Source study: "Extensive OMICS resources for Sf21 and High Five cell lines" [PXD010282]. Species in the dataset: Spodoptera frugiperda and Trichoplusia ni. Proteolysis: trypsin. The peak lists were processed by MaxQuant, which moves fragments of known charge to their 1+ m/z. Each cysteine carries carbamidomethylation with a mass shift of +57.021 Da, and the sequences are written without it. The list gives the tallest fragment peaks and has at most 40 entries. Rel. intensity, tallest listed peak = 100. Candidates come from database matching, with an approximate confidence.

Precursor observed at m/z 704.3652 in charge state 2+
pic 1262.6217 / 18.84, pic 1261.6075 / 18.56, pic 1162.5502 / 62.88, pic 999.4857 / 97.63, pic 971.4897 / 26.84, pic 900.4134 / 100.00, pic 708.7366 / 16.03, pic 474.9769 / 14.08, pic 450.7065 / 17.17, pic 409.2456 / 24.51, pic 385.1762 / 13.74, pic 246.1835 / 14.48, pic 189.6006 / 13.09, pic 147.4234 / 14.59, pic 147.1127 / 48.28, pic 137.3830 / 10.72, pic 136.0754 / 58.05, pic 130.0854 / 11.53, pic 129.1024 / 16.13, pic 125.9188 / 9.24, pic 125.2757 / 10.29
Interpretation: IREDNTGNVYVK, 90%
Chemical formula: C60H98N18O21; Theoretical neutral mass: 1406.7154 Da; Error: +0.3 ppm; Explained intensity: 86%; Bond coverage: 4 of 11; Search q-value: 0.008; Species: Trichoplusia ni; Observed mass: 1406.716 Da; Stretches of unproven order: I1-N8
Peak labels: 147.1127 y1 +K; 246.1835 y2 +V; 409.2456 y3 +Y; 900.4134 b8; 450.7065 b8(2+); 999.4857 b9 +V; 1162.5502 b10 +Y; 1261.6075 b11 +V; 129.1024 y1-H2O; 130.0854 y1-NH3; 385.1762 b7-NH3(2+); 971.4897 a9; 136.0754 immonium Y; 1262.6217 b11+i